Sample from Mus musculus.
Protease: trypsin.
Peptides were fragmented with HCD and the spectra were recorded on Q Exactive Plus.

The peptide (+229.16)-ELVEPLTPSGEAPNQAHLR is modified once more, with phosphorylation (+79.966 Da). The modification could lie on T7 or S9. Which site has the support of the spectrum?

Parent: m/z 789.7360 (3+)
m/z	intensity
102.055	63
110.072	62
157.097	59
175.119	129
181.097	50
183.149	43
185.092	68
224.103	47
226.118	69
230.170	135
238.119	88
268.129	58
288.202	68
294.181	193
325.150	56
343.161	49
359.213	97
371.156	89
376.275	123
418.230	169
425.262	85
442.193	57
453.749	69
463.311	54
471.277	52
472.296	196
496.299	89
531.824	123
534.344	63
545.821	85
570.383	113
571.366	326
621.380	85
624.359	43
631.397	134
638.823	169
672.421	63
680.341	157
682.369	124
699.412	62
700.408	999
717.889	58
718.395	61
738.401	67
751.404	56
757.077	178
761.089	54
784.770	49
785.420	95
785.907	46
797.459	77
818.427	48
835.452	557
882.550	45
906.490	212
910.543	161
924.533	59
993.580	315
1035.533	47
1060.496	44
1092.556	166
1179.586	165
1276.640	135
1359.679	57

site: T7 | peptide: (+229.16)-ELVEPLT(+79.97)PSGEAPNQAHLR. Fits T7, not S9: y12(2+) at 638.823, y11 at 1179.586 and y12 at 1276.640.

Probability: 99%
Identified fragments: b4 (700.408) | y7 (835.452) | b3 (571.366) | b7-H3PO4 (993.580) | y8 (906.490) | b2 (472.296) | parent-H3PO4(3+) (757.077) | y12(2+) (638.823) | y7(2+) (418.230) | y10 (1092.556) | y11 (1179.586) | b6 (910.543) | y13-H3PO4(2+) (680.341) | tag ion (230.170) | y12 (1276.640) | y1 (175.119) | b1 (359.213) | internal PSGE (371.156) | y4 (496.299) | y3 (425.262) | b5 (797.459) | y8(2+) (453.749) | y2 (288.202) | internal PS (185.092) | y6 (738.401) | imm(E) (102.055) | imm(H) (110.072) | internal PS-CO (157.097) | internal PSGEA (442.193) | y13-H3PO4 (1359.679) | y7-NH3 (818.427) | y9 (1035.533) | a6 (882.550) | y5 (624.359)